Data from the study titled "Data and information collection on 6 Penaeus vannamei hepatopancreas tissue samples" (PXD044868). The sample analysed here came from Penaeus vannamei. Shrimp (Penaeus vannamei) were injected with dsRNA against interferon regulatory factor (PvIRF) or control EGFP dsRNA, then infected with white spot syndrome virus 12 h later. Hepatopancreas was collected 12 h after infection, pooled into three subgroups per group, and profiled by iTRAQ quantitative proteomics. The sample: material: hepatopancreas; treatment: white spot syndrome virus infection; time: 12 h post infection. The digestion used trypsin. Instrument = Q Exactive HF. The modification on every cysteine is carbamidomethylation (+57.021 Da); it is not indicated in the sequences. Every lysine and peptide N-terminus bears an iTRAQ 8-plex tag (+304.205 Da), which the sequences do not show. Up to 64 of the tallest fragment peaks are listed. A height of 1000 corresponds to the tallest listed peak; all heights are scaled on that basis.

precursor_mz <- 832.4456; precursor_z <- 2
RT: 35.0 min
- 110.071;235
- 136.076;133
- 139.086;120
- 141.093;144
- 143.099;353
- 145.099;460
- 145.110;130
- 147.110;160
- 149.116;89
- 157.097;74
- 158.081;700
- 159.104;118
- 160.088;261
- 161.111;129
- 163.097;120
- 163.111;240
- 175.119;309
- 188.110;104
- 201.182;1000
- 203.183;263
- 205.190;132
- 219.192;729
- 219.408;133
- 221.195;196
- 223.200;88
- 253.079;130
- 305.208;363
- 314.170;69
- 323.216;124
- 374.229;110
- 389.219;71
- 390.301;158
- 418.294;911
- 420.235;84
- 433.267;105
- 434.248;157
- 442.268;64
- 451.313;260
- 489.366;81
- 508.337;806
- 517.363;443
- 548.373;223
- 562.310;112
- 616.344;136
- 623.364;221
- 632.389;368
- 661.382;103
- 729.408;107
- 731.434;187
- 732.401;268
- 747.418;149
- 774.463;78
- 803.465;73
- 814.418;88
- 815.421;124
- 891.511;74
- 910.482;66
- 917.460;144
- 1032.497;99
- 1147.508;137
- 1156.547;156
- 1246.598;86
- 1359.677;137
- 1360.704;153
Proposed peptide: LVN(deam)DYMN(deam)GK - near certain
Modified residues: deamidation on N3 and deamidation on N7 | Precursor mass error: +1.1 ppm | From protein: S-(hydroxymethyl)glutathione dehydrogenase (C7M84_023833, A0A423U2V1) | Taxon: Penaeus vannamei | Stretches of unproven order: none
Peak assignments: 418.294 (b1); 508.337 (y2); 517.363 (b2); 632.389 (b3); 451.313 (y1); 623.364 (y3); 390.301 (a1); 1156.547 (b7); 747.418 (b4); 917.460 (y5); 1147.508 (y7); 136.076 (immonium Y); 729.408 (b4-H2O); 1032.497 (y6); 1246.598 (y8); 489.366 (a2); 910.482 (b5)